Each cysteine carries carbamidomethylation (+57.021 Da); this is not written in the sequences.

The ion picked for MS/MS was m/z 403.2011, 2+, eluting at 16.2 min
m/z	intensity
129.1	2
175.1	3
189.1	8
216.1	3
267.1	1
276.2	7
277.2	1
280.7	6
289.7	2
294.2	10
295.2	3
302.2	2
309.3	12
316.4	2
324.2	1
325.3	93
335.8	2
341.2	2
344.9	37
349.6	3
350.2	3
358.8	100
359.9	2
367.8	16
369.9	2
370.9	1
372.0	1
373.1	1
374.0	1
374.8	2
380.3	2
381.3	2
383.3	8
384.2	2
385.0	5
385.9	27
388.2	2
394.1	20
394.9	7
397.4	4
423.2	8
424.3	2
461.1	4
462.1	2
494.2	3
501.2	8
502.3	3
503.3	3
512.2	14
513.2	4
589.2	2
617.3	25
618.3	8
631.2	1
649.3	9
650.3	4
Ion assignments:
129.1 → a2
189.1 → y2
276.2 → b3-H2O
294.2 → b3
309.3 → b6²⁺
325.3 → y6²⁺
358.8 → b7²⁺
383.3 → y4
384.2 → y4 M+1
394.1 → prec-H2O²⁺
423.2 → b4
424.3 → b4 M+1
494.2 → y5-H2O
512.2 → y5
513.2 → y5 M+1
617.3 → b6
618.3 → b6 M+1
649.3 → y6
650.3 → y6 M+1
Match: GVHEGHVA
Probability correct: 99%
Runners-up: none found
Modifications: none | Chemical formula: C34H52N12O11 | Precursor error: -0.3 ppm | Intensity explained: 67% | Backbone bonds with an ion: 5 of 7 | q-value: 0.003 | Source protein: Dihydrolipoyl dehydrogenase (lpdA, P0A9P2) | Residues: 324-331 | Protein's organism: Escherichia coli | Neutral mass: 804.388 Da | Residues the ladder does not order: G1-V2, G5-H6

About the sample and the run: Taxonomy: Escherichia coli. Recorded for this sample: method: C18 nanoLC, Orbitrap Fusion Lumos, positive mode, DDA CID. Digestion was done with trypsin. Dissociation method: CID. Fragment masses are of low resolution, good to about 0.5 m/z.